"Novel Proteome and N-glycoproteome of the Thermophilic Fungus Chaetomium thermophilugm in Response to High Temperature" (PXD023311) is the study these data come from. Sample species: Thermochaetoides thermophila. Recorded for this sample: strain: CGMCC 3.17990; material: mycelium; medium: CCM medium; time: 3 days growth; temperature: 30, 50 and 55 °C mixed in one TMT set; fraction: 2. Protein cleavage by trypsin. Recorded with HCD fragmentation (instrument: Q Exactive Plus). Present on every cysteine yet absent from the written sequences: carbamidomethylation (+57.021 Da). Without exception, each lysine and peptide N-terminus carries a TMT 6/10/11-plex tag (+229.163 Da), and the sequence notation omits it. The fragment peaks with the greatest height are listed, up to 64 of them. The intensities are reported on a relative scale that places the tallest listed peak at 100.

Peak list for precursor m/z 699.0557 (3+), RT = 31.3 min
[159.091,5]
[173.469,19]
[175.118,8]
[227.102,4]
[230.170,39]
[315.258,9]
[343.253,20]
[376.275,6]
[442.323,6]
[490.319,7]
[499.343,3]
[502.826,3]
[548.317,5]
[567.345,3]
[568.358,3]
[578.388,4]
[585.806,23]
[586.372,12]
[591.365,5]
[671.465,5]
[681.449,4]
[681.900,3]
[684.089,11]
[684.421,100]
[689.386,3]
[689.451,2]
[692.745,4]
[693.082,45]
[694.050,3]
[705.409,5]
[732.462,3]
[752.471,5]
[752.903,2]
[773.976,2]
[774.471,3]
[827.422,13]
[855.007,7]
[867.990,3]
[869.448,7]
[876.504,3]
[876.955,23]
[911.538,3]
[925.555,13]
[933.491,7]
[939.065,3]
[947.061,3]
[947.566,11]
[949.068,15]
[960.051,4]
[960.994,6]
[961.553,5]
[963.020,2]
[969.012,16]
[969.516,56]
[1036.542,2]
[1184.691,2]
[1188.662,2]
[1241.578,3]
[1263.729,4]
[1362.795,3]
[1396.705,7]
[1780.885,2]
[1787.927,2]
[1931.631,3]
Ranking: unassigned